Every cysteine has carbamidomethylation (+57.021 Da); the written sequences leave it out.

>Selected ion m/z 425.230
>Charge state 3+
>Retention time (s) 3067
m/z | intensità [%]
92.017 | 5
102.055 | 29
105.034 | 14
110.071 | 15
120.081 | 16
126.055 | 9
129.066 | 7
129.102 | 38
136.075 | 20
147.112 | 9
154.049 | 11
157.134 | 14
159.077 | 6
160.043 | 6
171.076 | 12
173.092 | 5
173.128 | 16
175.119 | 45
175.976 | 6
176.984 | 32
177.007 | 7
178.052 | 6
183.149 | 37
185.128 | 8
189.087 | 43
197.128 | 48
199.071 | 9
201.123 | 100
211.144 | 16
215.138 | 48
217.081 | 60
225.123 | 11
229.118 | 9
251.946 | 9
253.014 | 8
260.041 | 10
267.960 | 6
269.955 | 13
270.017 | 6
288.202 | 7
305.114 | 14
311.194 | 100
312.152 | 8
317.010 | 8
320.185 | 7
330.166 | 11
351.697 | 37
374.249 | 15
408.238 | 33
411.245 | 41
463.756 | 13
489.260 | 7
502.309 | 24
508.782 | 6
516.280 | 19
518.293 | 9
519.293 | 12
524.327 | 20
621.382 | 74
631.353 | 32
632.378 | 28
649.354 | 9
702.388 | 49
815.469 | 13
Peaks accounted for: 102.055 -> a1 | 175.119 -> y1 | 215.138 -> a2 | 225.123 -> b2-H2O | 312.152 -> b3-H2O | 330.166 -> b3 | 351.697 -> y6++ | 374.249 -> y3 | 408.238 -> y7++ | 463.756 -> y8-H2O++ | 502.309 -> y4 | 516.280 -> y9++ | 631.353 -> y5 | 702.388 -> y6 | 815.469 -> y7
Top candidate: ELSEIAEQAKR
Conf.: 99%
Formula: C53H92N16O20 | Theoretical neutral mass: 1272.6674 Da | Matched intensity: 28% | Cleavages seen: 8 of 10 | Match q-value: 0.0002 | Neutral mass: 1272.668 Da | Order not fixed by the main ion series: E1-L2, A9-K10

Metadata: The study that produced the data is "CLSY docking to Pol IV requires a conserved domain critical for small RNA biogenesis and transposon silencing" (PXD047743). The biological source of the sample is Arabidopsis thaliana. Sample details: material: flowers, immunoprecipitated. enzyme=trypsin. Tandem mass spectra were obtained on Q Exactive.